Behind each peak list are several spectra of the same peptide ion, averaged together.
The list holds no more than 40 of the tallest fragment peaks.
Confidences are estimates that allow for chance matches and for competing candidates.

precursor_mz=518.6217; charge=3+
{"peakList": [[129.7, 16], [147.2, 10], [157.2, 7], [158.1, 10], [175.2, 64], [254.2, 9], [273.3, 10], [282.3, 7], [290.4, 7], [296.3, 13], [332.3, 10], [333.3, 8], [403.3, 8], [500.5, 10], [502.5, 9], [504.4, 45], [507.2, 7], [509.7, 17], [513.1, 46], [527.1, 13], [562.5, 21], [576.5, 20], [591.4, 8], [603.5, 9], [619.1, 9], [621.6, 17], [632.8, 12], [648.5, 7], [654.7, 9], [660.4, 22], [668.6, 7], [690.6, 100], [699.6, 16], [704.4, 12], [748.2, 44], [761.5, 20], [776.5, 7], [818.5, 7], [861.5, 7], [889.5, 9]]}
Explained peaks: {"y1": 175.2, "y2": 290.4, "y3": 403.3, "y4": 502.5, "y5": 603.5, "y6": 660.4, "y7": 761.5, "y8": 889.5, "y12++": 621.6, "y13++": 699.6, "b4++": 254.2, "b10++": 527.1, "b11++": 576.5, "b12++": 632.8, "b13++": 690.6, "y1-NH3": 158.1, "y2-NH3": 273.3, "b2-NH3": 296.3, "b5-NH3": 591.4, "b6-NH3": 648.5, "b7-NH3": 776.5, "parent-H2O+++": 513.1}
Possible peptides: {"RRPPTGQTGTVLDR": "99%"}
Modifications: none
Elemental formula: C64H112N24O21
Share of listed intensity explained: 63%
Order not shown by the fragments: T5-G6

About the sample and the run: This sample is of Zea mays origin. Dissociation method: HCD. Fragment masses are of low resolution, good to about 0.5 m/z.